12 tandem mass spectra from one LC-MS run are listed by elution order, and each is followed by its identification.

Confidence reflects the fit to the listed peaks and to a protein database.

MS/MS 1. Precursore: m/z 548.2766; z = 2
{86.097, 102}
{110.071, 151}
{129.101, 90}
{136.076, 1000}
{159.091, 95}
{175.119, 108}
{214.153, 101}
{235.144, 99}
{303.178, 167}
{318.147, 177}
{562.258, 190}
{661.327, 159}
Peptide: ATYVVGSDGAR
Est. probability: 90%
Assigned peaks: [(175.12, "y(1)"), (303.18, "y(3)"), (562.26, "y(6)"), (661.33, "y(7)"), (318.15, "b(3)-H2O"), (136.08, "immonium Y")]

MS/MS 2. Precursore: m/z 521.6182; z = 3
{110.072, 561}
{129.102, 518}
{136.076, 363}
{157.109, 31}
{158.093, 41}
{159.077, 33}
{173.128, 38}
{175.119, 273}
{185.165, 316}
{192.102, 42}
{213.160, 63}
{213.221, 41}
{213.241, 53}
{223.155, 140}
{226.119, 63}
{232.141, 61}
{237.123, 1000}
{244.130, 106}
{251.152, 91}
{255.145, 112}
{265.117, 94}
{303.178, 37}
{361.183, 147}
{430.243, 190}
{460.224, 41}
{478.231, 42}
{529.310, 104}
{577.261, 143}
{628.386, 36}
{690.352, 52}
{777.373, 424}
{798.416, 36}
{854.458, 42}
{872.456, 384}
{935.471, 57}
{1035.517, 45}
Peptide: HLLRNDADVVSAPR
Est. probability: 90%
Assigned peaks: [(175.12, "y(1)"), (430.24, "y(4)"), (529.31, "y(5)"), (628.39, "y(6)"), (251.15, "b(2)"), (935.47, "b(8)"), (157.11, "y(1)-H2O"), (158.09, "y(1)-NH3"), (255.15, "y(2)-NH3"), (223.16, "a(2)"), (110.07, "immonium H")]

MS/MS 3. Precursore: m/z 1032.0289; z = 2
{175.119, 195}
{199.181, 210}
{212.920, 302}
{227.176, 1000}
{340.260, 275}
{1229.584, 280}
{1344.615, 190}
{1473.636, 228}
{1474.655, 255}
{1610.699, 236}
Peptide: LLILHEDHEQNASTSTVR
Est. probability: 90%
Assigned peaks: [(175.12, "y(1)"), (1229.58, "y(11)"), (1344.62, "y(12)"), (1473.64, "y(13)"), (1610.70, "y(14)"), (227.18, "b(2)"), (340.26, "b(3)"), (199.18, "a(2)")]

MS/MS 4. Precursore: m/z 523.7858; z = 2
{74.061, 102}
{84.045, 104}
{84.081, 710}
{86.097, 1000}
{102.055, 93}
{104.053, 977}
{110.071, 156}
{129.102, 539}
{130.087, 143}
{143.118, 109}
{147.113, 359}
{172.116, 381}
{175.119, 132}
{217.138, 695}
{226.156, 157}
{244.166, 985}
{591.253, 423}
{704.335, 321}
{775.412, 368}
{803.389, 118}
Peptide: RFGDDLVPK
Est. probability: 99%
Assigned peaks: [(147.11, "y(1)"), (244.17, "y(2)"), (591.25, "b(5)"), (704.34, "b(6)"), (129.10, "y(1)-H2O"), (130.09, "y(1)-NH3"), (226.16, "y(2)-H2O"), (84.08, "immonium K-NH3"), (86.10, "immonium L/I")]

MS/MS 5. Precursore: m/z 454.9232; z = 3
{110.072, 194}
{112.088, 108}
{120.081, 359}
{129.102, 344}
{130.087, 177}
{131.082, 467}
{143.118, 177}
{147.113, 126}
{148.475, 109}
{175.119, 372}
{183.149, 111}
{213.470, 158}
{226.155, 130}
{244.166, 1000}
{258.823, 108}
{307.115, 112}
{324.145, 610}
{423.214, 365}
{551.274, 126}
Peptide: WHVQIGSTPIPK
Est. probability: 90%
Assigned peaks: [(147.11, "y(1)"), (244.17, "y(2)"), (324.15, "b(2)"), (423.21, "b(3)"), (551.27, "b(4)"), (129.10, "y(1)-H2O"), (130.09, "y(1)-NH3"), (226.16, "y(2)-H2O"), (110.07, "immonium H")]

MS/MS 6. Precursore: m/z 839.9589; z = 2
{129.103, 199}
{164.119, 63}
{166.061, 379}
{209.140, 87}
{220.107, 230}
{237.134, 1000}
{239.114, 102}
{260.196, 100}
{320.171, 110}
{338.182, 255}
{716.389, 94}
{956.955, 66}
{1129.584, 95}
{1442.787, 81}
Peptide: VHTLVQDAVAQGAELK
Est. probability: 90%
Assigned peaks: [(260.20, "y(2)"), (716.39, "y(7)"), (1129.58, "y(11)"), (1442.79, "y(14)"), (237.13, "b(2)"), (338.18, "b(3)"), (129.10, "y(1)-H2O"), (320.17, "b(3)-H2O"), (209.14, "a(2)"), (239.11, "int HT")]

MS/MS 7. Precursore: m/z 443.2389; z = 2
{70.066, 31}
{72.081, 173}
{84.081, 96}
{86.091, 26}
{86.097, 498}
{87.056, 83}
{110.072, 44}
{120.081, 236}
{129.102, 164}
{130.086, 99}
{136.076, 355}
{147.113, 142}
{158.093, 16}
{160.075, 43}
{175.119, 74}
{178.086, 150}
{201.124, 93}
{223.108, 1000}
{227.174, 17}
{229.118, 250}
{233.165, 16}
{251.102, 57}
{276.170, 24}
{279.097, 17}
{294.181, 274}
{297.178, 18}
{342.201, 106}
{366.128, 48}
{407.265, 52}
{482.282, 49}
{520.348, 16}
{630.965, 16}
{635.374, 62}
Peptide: SYDLLFK
Est. probability: 99%
Assigned peaks: [(147.11, "y(1)"), (294.18, "y(2)"), (407.27, "y(3)"), (520.35, "y(4)"), (635.37, "y(5)"), (251.10, "b(2)"), (366.13, "b(3)"), (129.10, "y(1)-H2O"), (130.09, "y(1)-NH3"), (276.17, "y(2)-H2O"), (223.11, "a(2)"), (201.12, "int DL-CO"), (227.17, "int LL"), (229.12, "int DL"), (279.10, "int YD"), (342.20, "int DLL"), (84.08, "immonium K-NH3"), (86.10, "immonium L/I"), (120.08, "immonium F"), (136.08, "immonium Y")]

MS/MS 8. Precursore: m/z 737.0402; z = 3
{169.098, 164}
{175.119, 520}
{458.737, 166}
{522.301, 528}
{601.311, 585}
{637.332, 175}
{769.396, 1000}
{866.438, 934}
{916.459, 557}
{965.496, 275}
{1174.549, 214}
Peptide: RFAPEPAFAADAVGTADLYAR
Est. probability: 90%
Assigned peaks: [(175.12, "y(1)"), (522.30, "y(4)"), (637.33, "y(5)"), (866.44, "y(8)"), (965.50, "y(9)"), (601.31, "b(5)"), (769.40, "b(7)"), (916.46, "b(8)"), (458.74, "b(8)++"), (169.10, "int AP")]

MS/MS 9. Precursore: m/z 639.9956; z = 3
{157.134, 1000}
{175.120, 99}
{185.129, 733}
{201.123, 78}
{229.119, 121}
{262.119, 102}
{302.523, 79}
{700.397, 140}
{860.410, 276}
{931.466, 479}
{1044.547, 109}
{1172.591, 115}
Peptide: ALVEEGFGALAC[+57.0215]GAFHIR
Est. probability: 90%
Assigned peaks: [(175.12, "y(1)"), (700.40, "y(6)"), (860.41, "y(7)"), (931.47, "y(8)"), (1044.55, "y(9)"), (1172.59, "y(11)"), (185.13, "b(2)"), (157.13, "a(2)"), (201.12, "int VE-CO"), (229.12, "int VE"), (262.12, "int GFG")]

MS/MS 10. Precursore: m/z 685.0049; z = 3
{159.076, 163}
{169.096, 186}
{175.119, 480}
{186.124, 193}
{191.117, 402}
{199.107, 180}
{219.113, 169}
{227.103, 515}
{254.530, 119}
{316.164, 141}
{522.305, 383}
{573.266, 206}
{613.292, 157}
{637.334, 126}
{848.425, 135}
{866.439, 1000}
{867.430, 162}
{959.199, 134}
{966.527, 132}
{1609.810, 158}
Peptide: FAPEPAFAADAVGTADLYAR
Est. probability: 90%
Assigned peaks: [(175.12, "y(1)"), (522.31, "y(4)"), (637.33, "y(5)"), (866.44, "y(8)"), (219.11, "b(2)"), (316.16, "b(3)"), (613.29, "b(6)"), (848.43, "y(8)-H2O"), (191.12, "a(2)"), (159.08, "int GT"), (169.10, "int AP"), (199.11, "int PE-CO"), (227.10, "int PE"), (573.27, "int PAFAAD")]

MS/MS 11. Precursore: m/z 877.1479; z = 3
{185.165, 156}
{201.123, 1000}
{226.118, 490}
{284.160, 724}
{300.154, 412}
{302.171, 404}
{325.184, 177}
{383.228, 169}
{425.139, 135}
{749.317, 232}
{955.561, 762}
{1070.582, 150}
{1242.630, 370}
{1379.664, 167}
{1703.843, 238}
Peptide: TVTVLDALIPQVHGDDPATTSPLLR
Est. probability: 90%
Assigned peaks: [(955.56, "y(9)"), (1070.58, "y(10)"), (1242.63, "y(12)"), (201.12, "b(2)"), (302.17, "b(3)"), (284.16, "b(3)-H2O"), (383.23, "b(4)-H2O"), (226.12, "int PQ"), (300.15, "int LDA"), (325.18, "int PQV"), (425.14, "int HGDD")]

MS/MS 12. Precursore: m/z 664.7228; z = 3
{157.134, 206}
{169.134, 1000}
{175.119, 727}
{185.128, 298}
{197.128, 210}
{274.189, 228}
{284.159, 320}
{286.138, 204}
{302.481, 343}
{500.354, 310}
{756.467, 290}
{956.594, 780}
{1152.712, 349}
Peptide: LAEAGLDVAPVSLQQLIVR
Est. probability: 90%
Assigned peaks: [(175.12, "y(1)"), (274.19, "y(2)"), (500.35, "y(4)"), (756.47, "y(6)"), (956.59, "y(8)"), (1152.71, "y(10)"), (185.13, "b(2)"), (157.13, "a(2)"), (169.13, "int PV-CO"), (197.13, "int PV"), (284.16, "int PVS"), (286.14, "int GLD")]

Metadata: The sample material stems from Microbacterium sp. LEw-1055. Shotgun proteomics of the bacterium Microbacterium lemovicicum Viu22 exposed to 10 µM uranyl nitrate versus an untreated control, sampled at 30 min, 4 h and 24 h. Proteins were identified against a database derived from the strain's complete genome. Sample details: strain: Viu22. Cleavage enzyme: trypsin. The mass spectrometer used for acquisition was Q Exactive HF.